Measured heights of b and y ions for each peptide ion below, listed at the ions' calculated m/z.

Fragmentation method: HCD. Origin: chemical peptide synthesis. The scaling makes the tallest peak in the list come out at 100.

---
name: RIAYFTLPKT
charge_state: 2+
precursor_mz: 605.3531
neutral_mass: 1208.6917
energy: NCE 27
ions:
  248.160: 3  # y2
  345.213: 36  # y3
  376.708: 2  # b6^2
  458.297: 2  # y4
  504.293: 1  # b4
  651.361: 3  # b5
  752.409: 12  # b6
  865.493: 100  # b7

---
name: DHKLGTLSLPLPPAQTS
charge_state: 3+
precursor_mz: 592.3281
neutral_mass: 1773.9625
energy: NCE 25
ions:
  106.050: 12  # y1
  207.098: 72  # y2
  253.093: 6  # b2
  335.156: 6  # y3
  381.188: 2  # b3
  383.216: 4  # b7^2
  426.732: 10  # b8^2
  483.274: 66  # b9^2
  494.272: 3  # b4
  503.246: 3  # y5
  531.801: 23  # b10^2
  588.343: 100  # b11^2
  600.299: 45  # y6
  636.869: 29  # b12^2
  685.396: 5  # b13^2
  720.914: 41  # b14^2
  765.425: 6  # b7
  784.943: 84  # b15^2
  810.436: 9  # y8
  835.467: 8  # b16^2
  852.457: 6  # b8
  965.541: 21  # b9
  1062.594: 2  # b10
  1175.678: 16  # b11

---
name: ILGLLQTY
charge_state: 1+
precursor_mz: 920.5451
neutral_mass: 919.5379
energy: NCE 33
ions:
  182.081: 14  # y1
  227.175: 18  # b2
  283.129: 9  # y2
  284.197: 100  # b3
  397.281: 60  # b4
  411.187: 10  # y3
  510.365: 12  # b5
  524.271: 3  # y4
  638.424: 6  # b6
  739.471: 3  # b7
  807.461: 1  # y7

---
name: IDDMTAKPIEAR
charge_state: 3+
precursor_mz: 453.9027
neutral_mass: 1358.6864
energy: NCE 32
ions:
  175.119: 7  # y1
  229.118: 7  # b2
  246.156: 29  # y2
  293.171: 6  # y5^2
  344.145: 6  # b3
  357.219: 5  # y6^2
  375.199: 5  # y3
  392.737: 1  # y7^2
  443.261: 8  # y8^2
  488.283: 5  # y4
  508.781: 10  # y9^2
  557.776: 2  # b10^2
  566.295: 9  # y10^2
  585.336: 100  # y5
  623.808: 23  # y11^2
  713.430: 19  # y6
  784.468: 23  # y7
  885.515: 15  # y8
  1016.556: 1  # y9

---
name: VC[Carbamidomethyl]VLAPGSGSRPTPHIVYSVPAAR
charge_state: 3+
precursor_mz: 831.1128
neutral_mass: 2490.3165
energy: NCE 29
ions:
  175.119: 2  # y1
  260.106: 22  # b2
  359.175: 16  # b3
  414.246: 2  # y4
  472.259: 5  # b4
  543.296: 3  # b5
  600.346: 2  # y6
  758.888: 2  # b15^2
  763.410: 3  # y7
  815.430: 1  # b16^2
  854.468: 2  # y16^2
  862.478: 5  # y8
  897.984: 2  # y17^2
  926.495: 3  # y18^2
  975.021: 100  # y19^2
  1010.540: 31  # y20^2
  1067.082: 24  # y21^2
  1116.616: 18  # y22^2
  1209.674: 1  # y11
  1407.774: 1  # y13

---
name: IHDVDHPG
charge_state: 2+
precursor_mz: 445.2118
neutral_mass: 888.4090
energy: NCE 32
ions:
  173.092: 100  # y2
  251.150: 33  # b2
  310.151: 7  # y3
  359.169: 2  # b6^2
  366.177: 10  # b3
  388.670: 66  # y7^2
  425.178: 4  # y4
  465.246: 3  # b4
  524.246: 6  # y5
  580.273: 12  # b5
  639.273: 35  # y6
  717.331: 7  # b6
  776.332: 6  # y7

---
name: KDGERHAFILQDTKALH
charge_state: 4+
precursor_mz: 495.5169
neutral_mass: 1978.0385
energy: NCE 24
ions:
  156.077: 28  # y1
  234.650: 5  # y4^2
  244.129: 16  # b2
  269.161: 2  # y2
  285.174: 100  # y5^2
  340.198: 12  # y3
  342.687: 5  # y6^2
  362.180: 2  # b6^2
  397.699: 5  # b7^2
  406.717: 5  # y7^2
  463.259: 7  # y8^2
  465.258: 5  # y12^3
  468.293: 7  # y4
  470.909: 5  # b12^3
  471.233: 14  # b8^2
  504.592: 2  # b13^3
  527.775: 23  # b9^2
  569.341: 7  # y5
  570.969: 5  # b15^3
  579.313: 28  # y15^3
  584.317: 26  # b10^2
  593.335: 7  # y10^2
  608.664: 12  # b16^3
  617.655: 98  # y16^3
  628.854: 7  # y11^2
  648.346: 5  # b11^2
  684.367: 19  # y6
  705.860: 58  # b12^2
  723.353: 2  # b6
  756.384: 5  # b13^2
  812.426: 5  # y7
  925.510: 2  # y8

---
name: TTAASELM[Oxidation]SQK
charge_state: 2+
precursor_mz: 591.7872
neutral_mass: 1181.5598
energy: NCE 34
ions:
  147.113: 11  # y1
  203.103: 65  # b2
  274.140: 31  # b3
  275.171: 7  # y2
  345.177: 12  # b4
  362.203: 44  # y3
  419.702: 4  # y7^2
  455.221: 2  # y8^2
  509.239: 34  # y4
  622.323: 46  # y5
  751.365: 33  # y6
  821.371: 4  # b8
  838.398: 100  # y7
  909.435: 81  # y8
  980.472: 92  # y9
  1081.519: 4  # y10

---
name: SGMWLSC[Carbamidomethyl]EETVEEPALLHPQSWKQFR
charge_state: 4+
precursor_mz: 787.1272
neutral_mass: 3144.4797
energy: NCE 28
ions:
  175.119: 5  # y1
  276.101: 6  # b3
  322.187: 1  # y2
  450.246: 2  # y3
  462.181: 15  # b4
  536.632: 22  # y13^3
  538.785: 14  # y8^2
  575.265: 16  # b5
  607.315: 12  # y9^2
  662.297: 4  # b6
  663.857: 9  # y10^2
  689.365: 1  # y17^3
  720.399: 8  # y11^2
  755.917: 10  # y12^2
  804.444: 100  # y13^2
  851.452: 4  # y6
  868.965: 25  # y14^2
  933.487: 60  # y15^2
  951.370: 1  # b8
  957.469: 2  # y23^3
  979.511: 4  # y7
  983.021: 16  # y16^2
  1033.545: 15  # y17^2
  1076.564: 36  # y8
  1080.412: 5  # b9
  1098.066: 6  # y18^2
  1162.587: 5  # y19^2
  1181.460: 6  # b10
  1213.623: 11  # y9
  1326.707: 2  # y10

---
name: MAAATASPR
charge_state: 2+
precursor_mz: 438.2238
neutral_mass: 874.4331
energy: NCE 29
ions:
  175.119: 9  # y1
  203.085: 52  # b2
  266.148: 1  # y5^2
  272.172: 6  # y2
  274.122: 36  # b3
  345.159: 2  # b4
  359.204: 9  # y3
  430.241: 24  # y4
  531.289: 50  # y5
  602.326: 45  # y6
  673.363: 100  # y7
  744.400: 47  # y8

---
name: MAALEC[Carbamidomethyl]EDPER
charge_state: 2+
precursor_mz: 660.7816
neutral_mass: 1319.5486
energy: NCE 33
ions:
  175.119: 25  # y1
  203.085: 48  # b2
  274.122: 74  # b3
  304.162: 5  # y2
  387.206: 4  # b4
  401.214: 100  # y3
  403.161: 7  # y6^2
  467.682: 2  # y7^2
  516.241: 14  # y4
  524.224: 1  # y8^2
  559.743: 1  # y9^2
  645.284: 13  # y5
  805.315: 48  # y6
  934.357: 59  # y7
  1047.441: 26  # y8
  1118.478: 24  # y9
  1189.515: 10  # y10